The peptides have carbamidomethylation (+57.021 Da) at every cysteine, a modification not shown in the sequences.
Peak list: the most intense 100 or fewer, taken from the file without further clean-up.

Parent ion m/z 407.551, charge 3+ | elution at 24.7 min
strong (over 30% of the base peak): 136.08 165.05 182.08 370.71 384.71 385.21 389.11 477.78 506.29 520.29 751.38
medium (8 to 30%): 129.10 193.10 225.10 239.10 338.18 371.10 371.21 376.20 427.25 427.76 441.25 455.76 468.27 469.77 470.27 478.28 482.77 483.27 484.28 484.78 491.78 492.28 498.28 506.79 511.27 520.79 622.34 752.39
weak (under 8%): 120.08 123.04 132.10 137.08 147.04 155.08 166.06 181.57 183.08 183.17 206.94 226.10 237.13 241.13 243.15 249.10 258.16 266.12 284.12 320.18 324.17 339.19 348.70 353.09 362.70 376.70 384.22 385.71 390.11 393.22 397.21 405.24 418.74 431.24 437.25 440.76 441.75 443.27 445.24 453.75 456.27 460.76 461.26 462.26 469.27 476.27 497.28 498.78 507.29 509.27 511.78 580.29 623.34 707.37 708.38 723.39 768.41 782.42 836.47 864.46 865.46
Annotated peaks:
136.08: imm. Y
137.08: imm. Y M+1
155.08: internal PG
182.08: y1
183.08: y1 M+1
239.10: y2
241.13: b2-NH3
243.15: b4^2+
258.16: b2
284.12: internal PGE
376.20: b7-NH3^2+
376.70: b7-NH3^2+ M+1
384.71: b7^2+
385.21: b7^2+ M+1
385.71: b7^2+ M+2
397.21: internal PGEI
441.25: b8^2+
441.75: b8^2+ M+1
468.27: b4-NH3
469.27: b4-NH3 M+1
482.77: b9-H2O^2+
483.27: b9-H2O^2+ M+1
491.78: b9^2+
492.28: b9^2+ M+1
520.29: b10^2+
520.79: b10^2+ M+1
622.34: b6-NH3
623.34: b6-NH3 M+1
751.38: b7-NH3
752.39: b7-NH3 M+1
768.41: b7
864.46: b8-NH3
865.46: b8-NH3 M+1
Match: TRARPGEITGY
Est. probability: 99%
Molecular formula: C52H85N17O17; Calculated monoisotopic mass: 1219.6309 Da; Explained intensity: 47%; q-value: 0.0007; Source protein: Myeloid-associated differentiation marker (MYADM, Q96S97); Neutral mass: 1219.631 Da; Residues the ladder does not order: T1-R2, A3-R4, P5-E7

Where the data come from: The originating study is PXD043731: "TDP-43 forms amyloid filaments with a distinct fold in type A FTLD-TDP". The sample comes from Homo sapiens. Digestion enzyme: chymotrypsin. Acquisition details: instrument Orbitrap Eclipse, fragmentation HCD.